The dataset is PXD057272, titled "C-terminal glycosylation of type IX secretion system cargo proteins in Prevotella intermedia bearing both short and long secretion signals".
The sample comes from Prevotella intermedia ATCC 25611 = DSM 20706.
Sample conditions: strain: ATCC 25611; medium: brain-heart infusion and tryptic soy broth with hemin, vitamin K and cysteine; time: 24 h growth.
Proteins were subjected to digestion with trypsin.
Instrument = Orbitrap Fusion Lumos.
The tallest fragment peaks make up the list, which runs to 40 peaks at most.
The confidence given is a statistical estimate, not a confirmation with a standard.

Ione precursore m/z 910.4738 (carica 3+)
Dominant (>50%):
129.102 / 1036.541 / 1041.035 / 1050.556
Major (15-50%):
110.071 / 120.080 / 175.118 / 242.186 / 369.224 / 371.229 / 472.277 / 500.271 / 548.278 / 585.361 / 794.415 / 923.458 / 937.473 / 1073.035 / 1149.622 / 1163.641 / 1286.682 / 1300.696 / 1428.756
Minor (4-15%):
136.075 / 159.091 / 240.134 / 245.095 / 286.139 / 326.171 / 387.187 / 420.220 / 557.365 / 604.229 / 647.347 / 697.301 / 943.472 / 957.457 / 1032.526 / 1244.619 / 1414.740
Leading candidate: IKETLPM[+15.9949]TEEIQHIIE[+14.0157]FVQASSR - 0.30; IKETLPM[+15.9949]TEE[+14.0157]IQHIIEFVQASSR - 0.25; IKETLPM[+15.9949]TE[+14.0157]EIQHIIEFVQASSR - 0.25
Same sequence; the site is what is uncertain.
Assigned peaks (top candidate): y9+ = 1050.556, y18-CH4SO++ = 1041.035, y18++ = 1073.035, immonium H = 110.071, y7+ = 794.415, y10+ = 1163.641, y8+ = 937.473, b5+ = 585.361, y5+ = 548.278, b3+ = 371.229, b2+ = 242.186, b4+ = 472.277, y1+ = 175.118, y11+ = 1300.696, y12+ = 1428.756, immonium F = 120.080, y6+ = 647.347, y21++ = 1244.619, y4+ = 420.220, a5+ = 557.365, int(PM[+15.9949]) = 245.095, int(PM[+15.9949]TEE) = 604.229